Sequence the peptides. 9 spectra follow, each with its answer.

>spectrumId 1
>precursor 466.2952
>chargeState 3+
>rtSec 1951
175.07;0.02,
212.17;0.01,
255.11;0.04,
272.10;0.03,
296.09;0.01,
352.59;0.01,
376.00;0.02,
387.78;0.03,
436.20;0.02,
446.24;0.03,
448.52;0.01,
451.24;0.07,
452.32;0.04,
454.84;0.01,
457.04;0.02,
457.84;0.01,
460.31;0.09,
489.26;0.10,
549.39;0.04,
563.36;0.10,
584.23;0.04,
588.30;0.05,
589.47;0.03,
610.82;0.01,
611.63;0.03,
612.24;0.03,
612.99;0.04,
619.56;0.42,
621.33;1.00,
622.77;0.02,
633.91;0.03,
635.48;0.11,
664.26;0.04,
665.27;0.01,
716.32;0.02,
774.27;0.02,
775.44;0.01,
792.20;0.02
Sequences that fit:
  [TMTpro]-ALVQGRPVPR: 0.99
Annotated peaks: y2 at 272.10 | b2 at 489.26 | b3 at 588.30 | b8(2+) at 563.36 | y2-NH3 at 255.11 | y4-NH3 at 451.24 | y6-NH3 at 664.26 | parent-H2O(3+) at 460.31 | b3+i at 589.47 | y6-NH3+i at 665.27

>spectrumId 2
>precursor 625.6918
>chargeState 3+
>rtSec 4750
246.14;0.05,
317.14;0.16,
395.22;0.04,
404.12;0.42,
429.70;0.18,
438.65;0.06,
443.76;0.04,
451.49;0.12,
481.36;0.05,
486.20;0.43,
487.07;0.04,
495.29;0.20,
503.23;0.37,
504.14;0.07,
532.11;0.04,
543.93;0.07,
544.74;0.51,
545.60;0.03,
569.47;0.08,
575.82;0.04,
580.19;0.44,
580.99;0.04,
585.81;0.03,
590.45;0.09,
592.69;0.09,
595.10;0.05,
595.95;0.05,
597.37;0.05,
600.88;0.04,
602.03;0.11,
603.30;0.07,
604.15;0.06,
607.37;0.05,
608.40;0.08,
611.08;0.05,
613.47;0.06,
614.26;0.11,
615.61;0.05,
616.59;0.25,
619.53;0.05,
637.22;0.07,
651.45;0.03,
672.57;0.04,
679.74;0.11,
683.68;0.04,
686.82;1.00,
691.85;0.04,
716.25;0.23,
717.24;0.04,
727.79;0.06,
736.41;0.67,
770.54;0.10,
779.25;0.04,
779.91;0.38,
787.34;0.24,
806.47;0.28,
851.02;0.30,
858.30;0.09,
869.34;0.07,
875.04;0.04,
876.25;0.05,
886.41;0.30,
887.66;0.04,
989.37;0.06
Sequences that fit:
  [TMTpro]-NIQESIVANVVSAAR: 0.99
Annotated peaks: y2 at 246.14 | y3 at 317.14 | y4 at 404.12 | y5 at 503.23 | y7 at 716.25 | y8 at 787.34 | y9 at 886.41 | y9(2+) at 443.76 | y12(2+) at 608.40 | b6 at 989.37 | b6(2+) at 495.29 | b7(2+) at 544.74 | b8(2+) at 580.19 | b9(2+) at 637.22 | b10(2+) at 686.82 | b11(2+) at 736.41 | b12(2+) at 779.91 | b14(2+) at 851.02 | b5-H2O at 858.30 | b13-H2O(2+) at 806.47 | y5+i at 504.14 | y7+i at 717.24

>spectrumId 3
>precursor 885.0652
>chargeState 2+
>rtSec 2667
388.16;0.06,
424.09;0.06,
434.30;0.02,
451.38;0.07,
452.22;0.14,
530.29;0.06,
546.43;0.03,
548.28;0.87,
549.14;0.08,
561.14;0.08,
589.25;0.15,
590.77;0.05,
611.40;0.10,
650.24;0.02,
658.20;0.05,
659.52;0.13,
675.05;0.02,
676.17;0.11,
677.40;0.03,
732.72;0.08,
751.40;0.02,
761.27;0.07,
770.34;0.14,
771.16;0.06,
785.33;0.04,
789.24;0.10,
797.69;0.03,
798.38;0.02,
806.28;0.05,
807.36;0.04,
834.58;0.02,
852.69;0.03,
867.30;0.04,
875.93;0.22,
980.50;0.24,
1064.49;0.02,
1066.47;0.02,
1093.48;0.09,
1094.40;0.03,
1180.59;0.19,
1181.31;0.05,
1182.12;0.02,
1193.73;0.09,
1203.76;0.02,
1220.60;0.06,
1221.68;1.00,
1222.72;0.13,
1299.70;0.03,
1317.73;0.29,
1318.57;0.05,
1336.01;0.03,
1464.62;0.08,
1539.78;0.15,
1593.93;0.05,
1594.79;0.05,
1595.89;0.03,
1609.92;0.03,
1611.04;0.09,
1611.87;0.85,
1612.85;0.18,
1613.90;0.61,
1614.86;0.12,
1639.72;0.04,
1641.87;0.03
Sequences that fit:
  [TMTpro]-FHSLK[TMTpro]PK[TMTpro]: 0.99
Annotated peaks: y1 at 451.38 | y2 at 548.28 | y3 at 980.50 | y4 at 1093.48 | y5 at 1180.59 | y5(2+) at 590.77 | y6 at 1317.73 | y6(2+) at 659.52 | b1 at 452.22 | b2 at 589.25 | b3 at 676.17 | b4 at 789.24 | b5 at 1221.68 | b5(2+) at 611.40 | y1-NH3 at 434.30 | y2-H2O at 530.29 | y6-H2O at 1299.70 | b3-H2O at 658.20 | b5-H2O at 1203.76 | a1 at 424.09 | a2 at 561.14 | a4 at 761.27 | a5 at 1193.73 | parent-H2O(2+) at 875.93 | y2+i at 549.14 | y4+i at 1094.40 | b5+i at 1222.72

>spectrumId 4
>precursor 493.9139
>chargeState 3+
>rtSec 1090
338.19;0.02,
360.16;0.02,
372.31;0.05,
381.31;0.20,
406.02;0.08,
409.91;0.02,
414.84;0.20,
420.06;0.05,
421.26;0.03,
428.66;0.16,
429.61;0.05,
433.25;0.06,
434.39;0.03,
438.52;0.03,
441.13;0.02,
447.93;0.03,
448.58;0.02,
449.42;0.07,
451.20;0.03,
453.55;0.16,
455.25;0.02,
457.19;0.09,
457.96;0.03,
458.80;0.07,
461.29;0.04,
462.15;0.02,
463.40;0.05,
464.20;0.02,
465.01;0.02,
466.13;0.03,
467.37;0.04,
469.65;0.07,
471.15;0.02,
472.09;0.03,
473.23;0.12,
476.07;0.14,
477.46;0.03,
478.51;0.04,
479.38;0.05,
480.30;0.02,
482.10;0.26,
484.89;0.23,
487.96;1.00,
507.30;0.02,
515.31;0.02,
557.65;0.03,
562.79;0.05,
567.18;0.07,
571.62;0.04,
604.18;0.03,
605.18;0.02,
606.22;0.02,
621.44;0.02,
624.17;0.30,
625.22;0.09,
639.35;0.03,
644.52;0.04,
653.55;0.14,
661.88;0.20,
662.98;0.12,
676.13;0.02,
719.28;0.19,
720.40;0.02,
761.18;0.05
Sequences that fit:
  [TMTpro]-QGNDHGTQYR: 0.99
Annotated peaks: y2 at 338.19 | y3 at 466.13 | y4 at 567.18 | y5 at 624.17 | y6(2+) at 381.31 | b1 at 433.25 | b3 at 604.18 | b4 at 719.28 | b5(2+) at 428.66 | b6(2+) at 457.19 | b9(2+) at 653.55 | b2-NH3 at 473.23 | parent-H2O(3+) at 487.96 | y5+i at 625.22 | b4+i at 720.40

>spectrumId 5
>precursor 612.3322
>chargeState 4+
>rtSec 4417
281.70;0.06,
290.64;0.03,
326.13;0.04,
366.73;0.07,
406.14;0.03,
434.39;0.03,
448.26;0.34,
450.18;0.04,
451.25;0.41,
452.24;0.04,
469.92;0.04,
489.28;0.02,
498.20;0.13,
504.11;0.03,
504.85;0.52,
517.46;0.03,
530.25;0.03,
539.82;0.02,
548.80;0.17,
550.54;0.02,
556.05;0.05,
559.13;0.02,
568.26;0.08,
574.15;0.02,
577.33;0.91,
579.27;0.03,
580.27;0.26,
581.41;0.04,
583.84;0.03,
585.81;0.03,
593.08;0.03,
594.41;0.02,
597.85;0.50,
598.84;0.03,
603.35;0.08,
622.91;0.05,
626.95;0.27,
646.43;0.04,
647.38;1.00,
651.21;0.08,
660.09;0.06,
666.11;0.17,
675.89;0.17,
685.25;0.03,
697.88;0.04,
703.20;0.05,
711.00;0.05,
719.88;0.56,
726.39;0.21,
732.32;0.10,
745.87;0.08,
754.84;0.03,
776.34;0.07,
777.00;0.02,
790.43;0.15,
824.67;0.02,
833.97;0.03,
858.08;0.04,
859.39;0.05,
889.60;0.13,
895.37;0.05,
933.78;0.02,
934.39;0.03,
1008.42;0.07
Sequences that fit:
  [TMTpro]-TPSAAYLWVGTGASEAEK[TMTpro]: 0.99
Annotated peaks: y1 at 451.25 | y2 at 580.27 | y3 at 651.21 | y7(2+) at 498.20 | y8(2+) at 548.80 | y9(2+) at 577.33 | y10(2+) at 626.95 | y11(2+) at 719.88 | y12(2+) at 776.34 | b1 at 406.14 | b5 at 732.32 | b6 at 895.37 | b6(2+) at 448.26 | b7 at 1008.42 | b7(2+) at 504.85 | b8(2+) at 597.85 | b9(2+) at 647.38 | b10(2+) at 675.89 | b11(2+) at 726.39 | b12(2+) at 754.84 | b13(2+) at 790.43 | y9-H2O(2+) at 568.26 | b15-H2O(2+) at 889.60 | y1+i at 452.24 | y2+i at 581.41

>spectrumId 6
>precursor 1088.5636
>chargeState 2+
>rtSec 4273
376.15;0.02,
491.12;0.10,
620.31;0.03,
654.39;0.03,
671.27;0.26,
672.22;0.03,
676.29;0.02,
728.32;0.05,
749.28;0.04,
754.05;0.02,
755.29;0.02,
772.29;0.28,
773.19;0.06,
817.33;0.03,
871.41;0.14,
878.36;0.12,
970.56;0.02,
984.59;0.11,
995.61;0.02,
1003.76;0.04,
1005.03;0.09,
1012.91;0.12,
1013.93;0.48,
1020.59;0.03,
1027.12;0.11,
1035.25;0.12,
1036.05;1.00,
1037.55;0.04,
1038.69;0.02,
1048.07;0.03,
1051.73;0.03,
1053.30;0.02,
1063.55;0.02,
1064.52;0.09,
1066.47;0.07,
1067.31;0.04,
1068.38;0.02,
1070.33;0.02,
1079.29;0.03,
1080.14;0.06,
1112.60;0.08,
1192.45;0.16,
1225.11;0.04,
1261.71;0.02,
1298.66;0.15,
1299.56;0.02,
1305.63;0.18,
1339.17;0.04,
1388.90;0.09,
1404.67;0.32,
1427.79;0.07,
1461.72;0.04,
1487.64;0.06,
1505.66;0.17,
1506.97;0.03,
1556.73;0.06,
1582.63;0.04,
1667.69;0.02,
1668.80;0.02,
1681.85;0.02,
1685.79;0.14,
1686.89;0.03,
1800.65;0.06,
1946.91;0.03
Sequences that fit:
  [TMTpro]-ADEEEWQIVTPQTGLR: 0.99
Annotated peaks: y6 at 671.27 | y7 at 772.29 | y8 at 871.41 | y9 at 984.59 | y10 at 1112.60 | y11 at 1298.66 | y12 at 1427.79 | y13 at 1556.73 | y14 at 1685.79 | b1 at 376.15 | b2 at 491.12 | b3 at 620.31 | b4 at 749.28 | b5 at 878.36 | b6 at 1064.52 | b7 at 1192.45 | b8 at 1305.63 | b9 at 1404.67 | b10 at 1505.66 | y6-NH3 at 654.39 | y7-NH3 at 755.29 | y14-H2O at 1667.69 | b10-H2O at 1487.64 | y6+i at 672.22 | y7+i at 773.19 | y11+i at 1299.56 | y14+i at 1686.89

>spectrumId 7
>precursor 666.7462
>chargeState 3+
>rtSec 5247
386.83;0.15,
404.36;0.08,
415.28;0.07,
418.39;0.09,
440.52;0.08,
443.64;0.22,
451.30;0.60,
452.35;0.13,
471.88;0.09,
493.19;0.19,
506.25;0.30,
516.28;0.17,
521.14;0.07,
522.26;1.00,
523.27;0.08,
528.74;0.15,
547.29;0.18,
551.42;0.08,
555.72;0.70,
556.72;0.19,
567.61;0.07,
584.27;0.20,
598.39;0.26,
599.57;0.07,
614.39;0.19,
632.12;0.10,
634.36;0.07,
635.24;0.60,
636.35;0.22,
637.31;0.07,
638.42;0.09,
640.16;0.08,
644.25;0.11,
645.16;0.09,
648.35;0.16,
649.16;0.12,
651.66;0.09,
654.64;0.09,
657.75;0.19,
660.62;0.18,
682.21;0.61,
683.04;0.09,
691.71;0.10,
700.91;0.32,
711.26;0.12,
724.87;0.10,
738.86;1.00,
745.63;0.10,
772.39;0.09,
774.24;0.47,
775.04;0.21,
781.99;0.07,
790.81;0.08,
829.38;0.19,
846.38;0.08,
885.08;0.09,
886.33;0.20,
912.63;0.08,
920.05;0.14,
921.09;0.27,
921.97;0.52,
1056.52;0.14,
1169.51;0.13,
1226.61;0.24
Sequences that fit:
  [TMTpro]-IEPLEVALGHLAK[TMTpro]: 0.99
Annotated peaks: y1 at 451.30 | y2 at 522.26 | y3 at 635.24 | y4 at 772.39 | y4(2+) at 386.83 | y5 at 829.38 | y5(2+) at 415.28 | y6(2+) at 471.88 | y12(2+) at 790.81 | b1 at 418.39 | b2 at 547.29 | b3 at 644.25 | b5 at 886.33 | b6(2+) at 493.19 | b7 at 1056.52 | b7(2+) at 528.74 | b8 at 1169.51 | b9 at 1226.61 | b10(2+) at 682.21 | b11(2+) at 738.86 | b12(2+) at 774.24 | y12-H2O(2+) at 781.99 | y1+i at 452.35 | y2+i at 523.27 | y3+i at 636.35

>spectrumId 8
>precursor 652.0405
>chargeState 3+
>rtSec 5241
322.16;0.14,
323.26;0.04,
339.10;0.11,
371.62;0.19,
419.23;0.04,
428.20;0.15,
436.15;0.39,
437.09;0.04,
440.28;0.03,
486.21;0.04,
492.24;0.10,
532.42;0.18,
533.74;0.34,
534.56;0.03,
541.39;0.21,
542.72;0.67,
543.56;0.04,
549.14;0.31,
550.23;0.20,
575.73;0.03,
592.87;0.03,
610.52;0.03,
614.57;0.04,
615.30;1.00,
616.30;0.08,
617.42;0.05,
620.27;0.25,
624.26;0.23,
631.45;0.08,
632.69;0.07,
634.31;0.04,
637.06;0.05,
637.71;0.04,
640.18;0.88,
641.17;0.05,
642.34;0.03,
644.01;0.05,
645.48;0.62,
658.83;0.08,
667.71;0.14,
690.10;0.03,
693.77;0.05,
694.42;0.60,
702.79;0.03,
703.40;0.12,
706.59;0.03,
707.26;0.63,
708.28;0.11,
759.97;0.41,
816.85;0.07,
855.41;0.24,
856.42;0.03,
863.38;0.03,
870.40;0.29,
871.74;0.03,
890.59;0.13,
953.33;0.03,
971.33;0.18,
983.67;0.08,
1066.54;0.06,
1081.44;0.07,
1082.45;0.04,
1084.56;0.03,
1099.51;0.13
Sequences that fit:
  [TMTpro]-INLPIQTYSALNFR: 0.99
Annotated peaks: y2 at 322.16 | y3 at 436.15 | y4 at 549.14 | y5 at 620.27 | y6 at 707.26 | y7 at 870.40 | y8 at 971.33 | y8(2+) at 486.21 | y9 at 1099.51 | b2 at 532.42 | b3 at 645.48 | b4(2+) at 371.62 | b5 at 855.41 | b5(2+) at 428.20 | b6 at 983.67 | b6(2+) at 492.24 | b7 at 1084.56 | b7(2+) at 542.72 | b8(2+) at 624.26 | b9(2+) at 667.71 | b11(2+) at 759.97 | b13(2+) at 890.59 | y9-H2O(2+) at 541.39 | b7-H2O at 1066.54 | b7-H2O(2+) at 533.74 | b8-H2O(2+) at 615.30 | b10-H2O(2+) at 694.42 | y3+i at 437.09 | y6+i at 708.28 | b5+i at 856.42

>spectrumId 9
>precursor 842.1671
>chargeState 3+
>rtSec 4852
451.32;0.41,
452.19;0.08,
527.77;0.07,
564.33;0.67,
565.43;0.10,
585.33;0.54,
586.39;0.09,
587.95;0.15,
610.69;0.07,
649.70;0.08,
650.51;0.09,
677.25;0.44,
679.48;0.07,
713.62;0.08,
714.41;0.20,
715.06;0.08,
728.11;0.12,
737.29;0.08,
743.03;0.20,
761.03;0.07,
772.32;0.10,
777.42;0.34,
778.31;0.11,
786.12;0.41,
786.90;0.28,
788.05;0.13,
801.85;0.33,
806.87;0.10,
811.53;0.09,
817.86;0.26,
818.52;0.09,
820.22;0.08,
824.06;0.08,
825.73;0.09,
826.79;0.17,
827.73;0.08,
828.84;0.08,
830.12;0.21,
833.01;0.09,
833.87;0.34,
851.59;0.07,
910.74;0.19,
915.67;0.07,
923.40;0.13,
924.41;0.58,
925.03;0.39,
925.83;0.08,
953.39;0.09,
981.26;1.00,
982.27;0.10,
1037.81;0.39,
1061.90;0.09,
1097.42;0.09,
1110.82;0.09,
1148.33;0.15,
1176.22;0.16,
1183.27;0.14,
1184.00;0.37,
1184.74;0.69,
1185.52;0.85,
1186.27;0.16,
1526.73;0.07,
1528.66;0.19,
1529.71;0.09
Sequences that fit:
  [TMTpro]-K[TMTpro]LGFDEEGSLYILK[TMTpro]: 0.99
Annotated peaks: y1 at 451.32 | y2 at 564.33 | y3 at 677.25 | y5 at 953.39 | b1 at 737.29 | b4(2+) at 527.77 | b5(2+) at 585.33 | b6(2+) at 649.70 | b7(2+) at 714.41 | b8(2+) at 743.03 | b9(2+) at 786.12 | b11(2+) at 924.41 | b12(2+) at 981.26 | b13(2+) at 1037.81 | b9-H2O(2+) at 777.42 | b10-H2O(2+) at 833.87 | b11-H2O(2+) at 915.67 | y1+i at 452.19 | y2+i at 565.43

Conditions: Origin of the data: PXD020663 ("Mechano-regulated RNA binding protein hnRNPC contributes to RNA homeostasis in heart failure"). The sample material stems from Homo sapiens. Digest: trypsin. Instrument: Orbitrap Fusion Lumos, CID. Low-resolution MS/MS; allow 0.5 m/z on fragment masses.